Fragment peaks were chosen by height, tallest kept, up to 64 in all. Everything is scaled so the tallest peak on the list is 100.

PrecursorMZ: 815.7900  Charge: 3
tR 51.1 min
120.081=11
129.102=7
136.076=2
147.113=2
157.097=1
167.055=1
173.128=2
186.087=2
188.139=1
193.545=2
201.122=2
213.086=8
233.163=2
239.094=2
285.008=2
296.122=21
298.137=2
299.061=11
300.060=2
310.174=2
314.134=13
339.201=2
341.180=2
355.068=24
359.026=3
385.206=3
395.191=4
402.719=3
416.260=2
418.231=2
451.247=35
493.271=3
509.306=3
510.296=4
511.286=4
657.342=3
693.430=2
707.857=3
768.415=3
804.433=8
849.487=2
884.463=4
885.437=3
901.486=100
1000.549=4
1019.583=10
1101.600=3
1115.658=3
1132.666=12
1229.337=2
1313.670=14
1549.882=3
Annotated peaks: 416.260 -> y4, 804.433 -> y7, 402.719 -> y7²⁺, 901.486 -> y8, 451.247 -> y8²⁺, 1000.549 -> y9, 1101.600 -> y10, 1313.670 -> y12, 657.342 -> y12²⁺, 511.286 -> b6, 849.487 -> b9, 1019.583 -> b11, 1132.666 -> b12, 884.463 -> y8-NH3, 493.271 -> b6-H2O, 129.102 -> int GV-CO, 157.097 -> int GV, 173.128 -> int TV-CO, 201.122 -> int TV, 213.086 -> int PD, 296.122 -> int PDT-H2O, 314.134 -> int PDT, 339.201 -> int PLQ, 341.180 -> int PGVS, 509.306 -> int PLQLG, 136.076 -> imm. Y
Top candidate: APGVSVPLQLGLPDTVPPQYGALR (confidence 0.90)
Mods: none; Molecular formula: C112H181N29O32; Monoisotopic mass: 2444.3427 Da; Error: +2.2 ppm; Explained intensity: 73%; Protein match: Probable E3 ubiquitin-protein ligase HERC1 (HERC1, Q15751); Taxon: Homo sapiens; Order taken from the database: A1-V6, P7-Q9, L10-G11, P13-D14, P18-Y20, G21-R24

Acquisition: Derived from Homo sapiens. Proteolytic enzyme: trypsin. MS2 fragmentation method: HCD.